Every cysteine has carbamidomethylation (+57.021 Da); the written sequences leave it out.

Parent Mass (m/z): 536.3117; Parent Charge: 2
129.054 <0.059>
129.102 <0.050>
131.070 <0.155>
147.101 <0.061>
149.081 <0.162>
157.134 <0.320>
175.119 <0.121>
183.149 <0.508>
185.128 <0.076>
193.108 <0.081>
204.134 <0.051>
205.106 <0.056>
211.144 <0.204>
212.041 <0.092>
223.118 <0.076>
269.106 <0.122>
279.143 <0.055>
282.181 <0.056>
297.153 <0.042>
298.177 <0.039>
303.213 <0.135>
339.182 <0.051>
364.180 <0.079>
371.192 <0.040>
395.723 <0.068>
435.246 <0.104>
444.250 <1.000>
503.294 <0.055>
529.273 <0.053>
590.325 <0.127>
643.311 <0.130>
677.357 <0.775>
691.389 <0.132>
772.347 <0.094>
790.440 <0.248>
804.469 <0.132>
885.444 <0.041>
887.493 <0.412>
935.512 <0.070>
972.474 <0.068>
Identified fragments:
| m/z | ion |
|---|---|
| 175.119 | y1 +R |
| 303.213 | y2 +K |
| 503.294 | y4 +AE |
| 590.325 | y5 +S |
| 677.357 | y6 +S |
| 339.182 | y6++ |
| 790.440 | y7 +L |
| 395.723 | y7++ |
| 887.493 | y8 +P |
| 444.250 | y8++ |
| 185.128 | b2 +AL |
| 282.181 | b3 +P |
| 435.246 | y8-H2O++ |
| 157.134 | a2 |
| 183.149 | LP-CO internal |
| 211.144 | LP internal |
| 298.177 | PLS internal |
Best hit: ALPLSSAEKR - almost certain
Mods: none; Calculated mass: 1070.6084 Da; Intensity explained: 69%; Backbone bonds with an ion: 7 of 9; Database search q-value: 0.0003; Source protein: Endoribonuclease Dicer (Dicer1, Q8R418); Protein positions: 1011-1020; Taxon: Mus musculus; Measured neutral mass: 1070.609 Da; Residues whose order the peaks leave open: A1-L2, A7-E8

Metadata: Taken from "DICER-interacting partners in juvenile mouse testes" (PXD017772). The sample derives from Mus musculus. Conditions of this sample: material: testis lysate; time: 17-18 days postpartum; treatment: anti-DICER immunoprecipitation; extract: immunoprecipitate, on-bead trypsin digest. Proteins were proteolysed with trypsin. Acquired on Q Exactive HF-X with HCD.